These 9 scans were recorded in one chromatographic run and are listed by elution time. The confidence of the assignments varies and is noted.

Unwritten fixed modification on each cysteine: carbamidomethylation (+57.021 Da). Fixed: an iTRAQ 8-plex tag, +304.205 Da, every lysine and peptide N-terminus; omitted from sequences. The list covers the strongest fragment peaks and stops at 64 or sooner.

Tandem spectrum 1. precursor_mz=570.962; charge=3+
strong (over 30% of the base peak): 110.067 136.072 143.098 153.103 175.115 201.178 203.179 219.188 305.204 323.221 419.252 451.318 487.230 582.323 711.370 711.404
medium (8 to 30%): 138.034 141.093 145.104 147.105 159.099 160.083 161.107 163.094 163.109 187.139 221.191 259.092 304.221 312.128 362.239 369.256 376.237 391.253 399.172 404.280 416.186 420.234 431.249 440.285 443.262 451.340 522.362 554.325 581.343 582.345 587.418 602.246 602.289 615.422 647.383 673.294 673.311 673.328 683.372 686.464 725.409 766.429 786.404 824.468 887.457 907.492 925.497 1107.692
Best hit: unidentified

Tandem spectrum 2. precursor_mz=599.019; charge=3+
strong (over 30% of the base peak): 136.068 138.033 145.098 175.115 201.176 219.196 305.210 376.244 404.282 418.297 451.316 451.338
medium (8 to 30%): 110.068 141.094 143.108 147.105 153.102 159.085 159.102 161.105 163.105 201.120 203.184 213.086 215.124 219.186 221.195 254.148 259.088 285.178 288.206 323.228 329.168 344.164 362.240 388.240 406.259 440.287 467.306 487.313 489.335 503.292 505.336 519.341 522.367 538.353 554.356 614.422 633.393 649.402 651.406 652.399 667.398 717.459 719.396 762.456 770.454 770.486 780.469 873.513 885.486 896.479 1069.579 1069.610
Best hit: LSYIFSIESK
Conf.: 60%
Other candidates: none of these 40%
Annotated peaks: 418.297 = b1; 451.316 = y1; 487.313 = b2-H2O; 505.336 = b2; 538.353 = y2; 667.398 = y3; 762.456 = y4-H2O; 780.469 = y4

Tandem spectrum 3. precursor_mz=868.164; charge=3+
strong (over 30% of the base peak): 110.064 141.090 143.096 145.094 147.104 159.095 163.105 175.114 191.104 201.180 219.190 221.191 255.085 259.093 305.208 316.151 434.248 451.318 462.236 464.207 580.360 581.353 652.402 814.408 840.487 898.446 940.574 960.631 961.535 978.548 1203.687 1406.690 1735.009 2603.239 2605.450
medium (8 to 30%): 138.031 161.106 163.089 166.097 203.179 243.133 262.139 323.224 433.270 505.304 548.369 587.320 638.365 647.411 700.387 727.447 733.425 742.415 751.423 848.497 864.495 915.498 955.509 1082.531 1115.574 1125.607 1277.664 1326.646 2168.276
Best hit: no confident match

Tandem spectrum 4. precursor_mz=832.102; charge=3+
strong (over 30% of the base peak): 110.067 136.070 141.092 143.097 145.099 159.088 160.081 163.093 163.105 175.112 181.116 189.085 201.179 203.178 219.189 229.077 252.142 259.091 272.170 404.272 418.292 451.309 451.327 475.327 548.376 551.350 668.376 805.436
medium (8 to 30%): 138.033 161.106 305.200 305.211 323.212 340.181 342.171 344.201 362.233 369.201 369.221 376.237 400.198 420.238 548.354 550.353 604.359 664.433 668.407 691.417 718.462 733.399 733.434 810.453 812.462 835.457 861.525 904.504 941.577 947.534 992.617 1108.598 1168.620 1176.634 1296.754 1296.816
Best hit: unknown

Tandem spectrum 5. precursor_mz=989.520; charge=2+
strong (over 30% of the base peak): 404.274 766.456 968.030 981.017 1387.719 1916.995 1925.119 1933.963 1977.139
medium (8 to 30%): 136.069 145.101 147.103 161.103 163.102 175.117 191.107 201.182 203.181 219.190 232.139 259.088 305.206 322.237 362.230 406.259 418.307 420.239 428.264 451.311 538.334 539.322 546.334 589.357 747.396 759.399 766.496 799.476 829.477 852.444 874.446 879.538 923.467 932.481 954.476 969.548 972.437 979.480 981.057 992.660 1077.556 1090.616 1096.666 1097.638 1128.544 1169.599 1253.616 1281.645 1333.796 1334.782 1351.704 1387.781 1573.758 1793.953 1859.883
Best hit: unknown

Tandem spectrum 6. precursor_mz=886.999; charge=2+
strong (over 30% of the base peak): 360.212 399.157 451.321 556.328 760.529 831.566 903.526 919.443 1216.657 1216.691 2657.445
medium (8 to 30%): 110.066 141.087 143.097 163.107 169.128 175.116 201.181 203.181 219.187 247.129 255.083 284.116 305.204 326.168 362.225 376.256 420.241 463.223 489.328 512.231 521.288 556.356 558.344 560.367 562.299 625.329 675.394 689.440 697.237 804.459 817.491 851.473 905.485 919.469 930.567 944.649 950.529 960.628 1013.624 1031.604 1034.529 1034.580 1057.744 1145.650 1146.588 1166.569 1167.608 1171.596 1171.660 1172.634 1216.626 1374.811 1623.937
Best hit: unassigned

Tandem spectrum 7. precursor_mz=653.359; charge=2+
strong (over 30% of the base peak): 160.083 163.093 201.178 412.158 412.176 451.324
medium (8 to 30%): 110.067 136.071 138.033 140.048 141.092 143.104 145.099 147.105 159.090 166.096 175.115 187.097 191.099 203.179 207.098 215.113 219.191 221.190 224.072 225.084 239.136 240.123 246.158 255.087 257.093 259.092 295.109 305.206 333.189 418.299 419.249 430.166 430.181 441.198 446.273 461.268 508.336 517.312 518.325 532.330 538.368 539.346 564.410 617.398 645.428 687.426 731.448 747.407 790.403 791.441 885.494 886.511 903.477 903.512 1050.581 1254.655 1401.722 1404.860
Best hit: no confident match

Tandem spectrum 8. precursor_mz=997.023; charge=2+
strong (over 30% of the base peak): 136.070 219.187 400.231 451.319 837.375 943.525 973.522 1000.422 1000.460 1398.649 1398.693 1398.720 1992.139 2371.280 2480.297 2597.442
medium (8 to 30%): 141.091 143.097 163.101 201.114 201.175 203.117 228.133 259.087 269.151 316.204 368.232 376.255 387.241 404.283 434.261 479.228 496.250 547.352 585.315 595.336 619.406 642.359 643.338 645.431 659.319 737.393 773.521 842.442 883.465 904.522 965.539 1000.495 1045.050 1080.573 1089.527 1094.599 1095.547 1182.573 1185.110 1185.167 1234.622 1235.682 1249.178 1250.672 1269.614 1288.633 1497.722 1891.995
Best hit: no peptide assigned

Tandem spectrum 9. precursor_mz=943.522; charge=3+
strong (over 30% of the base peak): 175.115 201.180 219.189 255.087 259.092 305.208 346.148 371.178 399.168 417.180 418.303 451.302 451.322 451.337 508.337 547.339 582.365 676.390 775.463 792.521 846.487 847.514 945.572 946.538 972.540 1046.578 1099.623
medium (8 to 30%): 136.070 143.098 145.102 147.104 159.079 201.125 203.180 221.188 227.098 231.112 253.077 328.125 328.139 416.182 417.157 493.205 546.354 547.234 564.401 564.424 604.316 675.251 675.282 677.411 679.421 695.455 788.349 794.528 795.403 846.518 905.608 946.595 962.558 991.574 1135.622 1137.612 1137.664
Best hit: LQQTASGFPEMLSYNEVIDILR
Conf.: 50%
Other candidates: none of these 50%
Annotated peaks: 418.303 = b1; 546.354 = b2; 775.463 = b4; 846.487 = b5; 972.540 = b7-H2O; 1137.612 = b8

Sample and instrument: Biological source: Arachis hypogaea. Conditions of this sample: run type: fraction series; material: shell; extract: high-pH reversed-phase peptide fraction; itraq channels: mixed treatment conditions. Digestion enzyme: trypsin. Instrument used: TripleTOF 5600.